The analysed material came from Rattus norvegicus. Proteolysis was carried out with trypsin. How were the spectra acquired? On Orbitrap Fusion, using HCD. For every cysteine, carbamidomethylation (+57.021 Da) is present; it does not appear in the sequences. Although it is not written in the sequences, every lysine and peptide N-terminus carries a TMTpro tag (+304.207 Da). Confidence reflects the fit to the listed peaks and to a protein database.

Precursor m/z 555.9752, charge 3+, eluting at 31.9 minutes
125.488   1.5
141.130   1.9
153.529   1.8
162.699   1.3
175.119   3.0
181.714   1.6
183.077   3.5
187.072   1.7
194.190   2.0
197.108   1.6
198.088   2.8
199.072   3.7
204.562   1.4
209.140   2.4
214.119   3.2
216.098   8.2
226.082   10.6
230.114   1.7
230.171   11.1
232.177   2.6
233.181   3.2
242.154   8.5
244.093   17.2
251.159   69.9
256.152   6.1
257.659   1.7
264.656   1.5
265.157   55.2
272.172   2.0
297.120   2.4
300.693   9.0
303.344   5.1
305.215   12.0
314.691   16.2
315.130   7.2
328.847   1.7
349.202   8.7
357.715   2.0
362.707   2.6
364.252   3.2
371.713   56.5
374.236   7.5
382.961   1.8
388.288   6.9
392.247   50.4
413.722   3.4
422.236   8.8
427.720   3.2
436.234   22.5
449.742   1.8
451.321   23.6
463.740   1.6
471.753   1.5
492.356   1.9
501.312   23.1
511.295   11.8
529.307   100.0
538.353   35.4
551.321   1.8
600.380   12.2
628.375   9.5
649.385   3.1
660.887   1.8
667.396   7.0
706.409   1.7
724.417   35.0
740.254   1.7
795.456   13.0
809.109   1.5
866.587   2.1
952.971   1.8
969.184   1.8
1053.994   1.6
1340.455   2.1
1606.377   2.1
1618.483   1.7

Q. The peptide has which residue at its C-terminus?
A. Residue: lysine (K).

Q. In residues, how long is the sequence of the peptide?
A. Its length is 10 residues.

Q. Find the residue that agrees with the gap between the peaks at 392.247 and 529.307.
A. The step is 137.060; histidine (H) has residue mass 137.059 and matches it.

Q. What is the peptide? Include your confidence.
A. SHVNEAGESK
Conf.: confident, 99%

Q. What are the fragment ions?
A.
187.072	GE internal
214.119	VN internal
216.098	NE-CO internal
226.082	NE-H2O internal
244.093	NE internal
256.152	b2-H2O++
265.157	b2++
297.120	NEA-H2O internal
305.215	tag ion
314.691	b3++
315.130	NEA internal
364.252	a1
371.713	b4++
392.247	b1
427.720	b5-NH3++
436.234	b5++
451.321	y1
471.753	b6++
501.312	a2
511.295	b2-H2O
529.307	b2
538.353	y2
600.380	a3
628.375	b3
649.385	y3-H2O
667.396	y3
706.409	y4-H2O
724.417	y4
795.456	y5

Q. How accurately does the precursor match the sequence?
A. From the calculated m/z, 555.9732, an error of +3.5 ppm follows.